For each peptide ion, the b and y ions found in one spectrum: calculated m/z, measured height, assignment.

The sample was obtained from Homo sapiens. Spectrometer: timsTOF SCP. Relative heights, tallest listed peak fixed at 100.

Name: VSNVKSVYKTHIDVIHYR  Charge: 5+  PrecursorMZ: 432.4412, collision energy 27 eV
```text
301.151: 52% b3+
338.182: 50% y2+
475.241: 92% y3+
526.785: 84% y8++
577.309: 100% y9++
588.325: 18% y4+
615.346: 26% b6+
687.394: 42% y5+
722.888: 50% y11++
736.399: 62% b13++
802.421: 61% y6+
915.505: 35% y7+
1052.564: 18% y8+
```

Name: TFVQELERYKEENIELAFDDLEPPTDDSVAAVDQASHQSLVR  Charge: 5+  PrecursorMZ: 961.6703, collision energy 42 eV
```text
249.123: 45% b2+
348.192: 81% b3+
387.271: 24% y3+
474.303: 100% y4+
476.250: 55% b4+
513.278: 78% y9++
602.362: 29% y5+
605.293: 44% b5+
718.377: 94% b6+
739.421: 24% y6+
784.413: 62% y15++
826.453: 11% y7+
897.490: 54% y8+
1003.521: 84% b8+
1047.016: 51% y20++
1047.031: 64% b17++
1235.592: 53% b20++
1356.656: 48% b22++
```

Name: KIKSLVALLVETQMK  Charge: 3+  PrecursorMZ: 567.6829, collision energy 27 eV
```text
278.153: 57% y2+
368.189: 40% y6++
370.281: 28% b3+
406.212: 55% y3+
427.297: 87% b8++
483.839: 100% b9++
507.260: 68% y4+
533.373: 64% b10++
570.397: 42% b5+
622.868: 31% y11++
636.302: 83% y5+
669.466: 58% b6+
730.431: 9% y13++
735.371: 55% y6+
740.503: 41% b7+
848.455: 34% y7+
853.587: 9% b8+
966.671: 60% b9+
```

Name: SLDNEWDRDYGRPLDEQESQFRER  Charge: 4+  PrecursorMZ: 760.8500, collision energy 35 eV
```text
304.169: 100% y4++
316.150: 53% b3+
411.714: 75% y6++
430.193: 26% b4+
460.263: 84% y3+
476.236: 58% y7++
540.265: 91% y8++
604.786: 78% y9++
754.332: 82% b12++
767.368: 64% y12++
822.422: 85% y6+
916.914: 61% b15++
1016.443: 65% b8+
```

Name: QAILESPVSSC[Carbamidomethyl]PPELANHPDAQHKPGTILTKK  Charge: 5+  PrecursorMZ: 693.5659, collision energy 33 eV
```text
313.187: 53% b3+
376.255: 35% y3+
426.271: 100% b4+
429.276: 66% y8++
489.340: 30% y4+
493.324: 88% y9++
555.314: 46% b5+
561.853: 65% y10++
642.346: 73% b6+
661.401: 10% y12++
760.493: 41% y7+
767.441: 79% y14++
835.970: 20% y15++
838.467: 22% b8+
857.545: 51% y8+
925.499: 24% b9+
1012.531: 64% b10+
1098.100: 43% y20++
1146.627: 24% y21++
```

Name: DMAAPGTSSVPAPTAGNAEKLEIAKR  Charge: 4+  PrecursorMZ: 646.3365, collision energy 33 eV
```text
247.075: 52% b2+
318.112: 70% b3+
389.149: 43% b4+
487.335: 21% y4+
529.322: 42% y9++
543.223: 36% b6+
586.343: 48% y10++
614.854: 17% y11++
616.378: 37% y5+
644.271: 45% b7+
650.373: 6% y12++
731.303: 16% b8+
749.423: 53% y14++
784.941: 40% y15++
818.335: 36% b9+
833.468: 100% y16++
857.557: 22% y7+
1228.701: 27% y11+
```

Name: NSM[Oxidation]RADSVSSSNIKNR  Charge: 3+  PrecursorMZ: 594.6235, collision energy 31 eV
```text
289.162: 32% y2+
322.696: 57% y5++
346.145: 100% b6++
349.118: 45% b3+
366.212: 7% y6++
389.661: 44% b7++
409.728: 78% y7++
417.257: 46% y3+
439.195: 47% b8++
453.244: 50% y8++
505.219: 58% b4+
530.341: 59% y4+
546.294: 48% y10++
569.743: 64% b11++
576.256: 57% b5+
626.765: 43% b12++
639.326: 68% y12++
644.384: 28% y5+
691.283: 76% b6+
731.416: 25% y6+
747.354: 54% b14++
778.315: 17% b7+
818.448: 75% y7+
877.383: 28% b8+
905.480: 30% y8+
```

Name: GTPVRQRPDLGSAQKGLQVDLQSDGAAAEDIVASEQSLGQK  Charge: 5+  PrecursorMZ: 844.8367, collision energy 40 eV
```text
256.129: 99% b3+
332.193: 66% y3+
355.198: 51% b4+
398.233: 9% b7++
445.277: 66% y4+
504.273: 36% b9++
523.777: 45% y10++
532.309: 25% y5+
580.320: 69% y11++
589.325: 27% b11++
660.367: 23% y6+
702.354: 100% y13++
732.389: 59% b14++
789.410: 24% y7+
796.437: 72% b15++
824.948: 43% b16++
876.442: 70% y8+
881.490: 36% b17++
947.479: 64% y9+
1046.548: 57% y10+
1109.109: 56% b21++
1159.632: 62% y11+
1274.659: 14% y12+
```

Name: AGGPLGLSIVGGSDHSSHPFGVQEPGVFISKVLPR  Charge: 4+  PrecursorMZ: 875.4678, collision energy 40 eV
```text
272.172: 69% y2+
283.140: 64% b4+
385.256: 51% y3+
396.224: 42% b5+
406.771: 83% y7++
453.246: 55% b6+
480.305: 100% y8++
484.324: 52% y4+
529.840: 43% y9++
566.330: 96% b7+
606.877: 66% y11++
612.419: 65% y5+
653.362: 53% b8+
699.451: 62% y6+
766.446: 52% b9+
812.535: 75% y7+
813.472: 68% y15++
865.514: 35% b10+
887.007: 44% y16++
935.533: 47% y17++
1015.508: 12% b22++
```

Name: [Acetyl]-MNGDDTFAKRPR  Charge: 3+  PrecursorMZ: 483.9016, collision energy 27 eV
```text
272.172: 62% y2+
288.101: 46% b2+
314.206: 68% y5++
387.740: 29% y6++
428.273: 75% y3+
438.264: 56% y7++
495.778: 100% y8++
553.291: 84% y9++
556.368: 54% y4+
581.802: 100% y10++
627.405: 22% y5+
638.823: 76% y11++
990.548: 27% y8+
```

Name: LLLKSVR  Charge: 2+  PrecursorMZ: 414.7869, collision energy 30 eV
```text
227.175: 42% b2+
361.219: 73% y3+
489.314: 100% y4+
602.398: 78% y5+
715.482: 33% y6+
```

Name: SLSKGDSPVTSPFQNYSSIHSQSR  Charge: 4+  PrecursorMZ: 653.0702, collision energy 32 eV
```text
307.654: 62% y5++
338.169: 50% b7++
364.196: 28% y6++
386.695: 69% b8++
390.210: 24% y3+
407.712: 61% y7++
416.250: 42% b4+
436.230: 28% b9++
451.228: 79% y8++
473.272: 58% b5+
477.242: 64% y4+
486.753: 77% b10++
530.269: 39% b11++
532.760: 50% y9++
588.299: 24% b6+
589.781: 52% y10++
614.300: 42% y5+
652.330: 88% b13++
653.810: 50% y11++
675.331: 53% b7+
727.345: 32% y12++
727.385: 15% y6+
772.384: 14% b8+
775.871: 100% y13++
814.417: 35% y7+
854.912: 49% b16++
869.911: 52% y15++
871.452: 49% b9+
901.449: 66% y8+
919.445: 17% y16++
1064.512: 20% y9+
1178.555: 38% y10+
```